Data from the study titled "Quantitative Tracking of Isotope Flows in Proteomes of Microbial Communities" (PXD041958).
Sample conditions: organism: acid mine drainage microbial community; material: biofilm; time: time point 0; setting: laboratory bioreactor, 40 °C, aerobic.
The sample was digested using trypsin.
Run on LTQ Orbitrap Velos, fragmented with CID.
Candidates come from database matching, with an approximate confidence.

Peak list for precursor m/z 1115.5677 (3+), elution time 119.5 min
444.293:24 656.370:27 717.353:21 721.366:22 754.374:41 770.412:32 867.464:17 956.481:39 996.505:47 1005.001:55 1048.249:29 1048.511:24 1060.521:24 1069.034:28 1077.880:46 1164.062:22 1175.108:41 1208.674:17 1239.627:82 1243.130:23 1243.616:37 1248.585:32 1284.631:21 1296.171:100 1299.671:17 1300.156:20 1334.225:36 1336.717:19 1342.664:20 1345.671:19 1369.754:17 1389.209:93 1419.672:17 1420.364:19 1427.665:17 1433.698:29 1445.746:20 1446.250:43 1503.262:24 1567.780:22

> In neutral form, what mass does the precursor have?
By the relation M = (m/z − 1.00728) × 3, M is 3343.681 Da.

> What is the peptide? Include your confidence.
  IPEDLWLEIVQGYEILGKEYGENPDVAVR, firm, 99%

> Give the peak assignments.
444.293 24 y(4)+
656.370 27 y(6)+
717.353 21 y(13)++
721.366 22 n/a
754.374 41 b(6)+
770.412 32 y(7)+
867.464 17 b(7)+
956.481 39 y(9)+
996.505 47 b(8)+
1005.001 55 y(18)++
1048.249 29 n/a
1048.511 24 n/a
1060.521 24 y(19)-NH3++
1069.034 28 y(19)++
1077.880 46 y(28)+++
1164.062 22 n/a
1175.108 41 y(21)++
1208.674 17 n/a
1239.627 82 y(22)++
1243.130 23 n/a
1243.616 37 n/a
1248.585 32 y(11)+
1284.631 21 n/a
1296.171 100 y(23)++
1299.671 17 n/a
1300.156 20 n/a
1334.225 36 n/a
1336.717 19 b(11)+
1342.664 20 n/a
1345.671 19 n/a
1369.754 17 n/a
1389.209 93 y(24)++
1419.672 17 n/a
1420.364 19 n/a
1427.665 17 n/a
1433.698 29 y(13)+
1445.746 20 y(25)++
1446.250 43 y(25)++ M+1
1503.262 24 y(26)++
1567.780 22 y(27)++